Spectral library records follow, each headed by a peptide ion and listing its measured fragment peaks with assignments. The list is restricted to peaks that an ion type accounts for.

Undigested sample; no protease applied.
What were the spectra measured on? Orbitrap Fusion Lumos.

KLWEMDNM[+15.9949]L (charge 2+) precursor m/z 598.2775
BEGIN PEAKS
1064.451 = 5087 b8
1003.452 = 1390 y8-CH4SO
1000.454 = 2104 b8-CH4SO
917.416 = 9999 b7
900.391 = 2298 b7-NH3
890.368 = 2059 y7-CH4SO
803.373 = 3249 b6
785.360 = 541 b6-H2O
704.291 = 716 y6-CH4SO
688.344 = 1305 b5
557.309 = 1041 b4
428.264 = 1758 b3
279.136 = 1128 y2
242.186 = 1219 b2
215.139 = 870 y2-CH4SO
159.091 = 551 imm W
132.101 = 834 y1
END PEAKS
P(correct): 0.99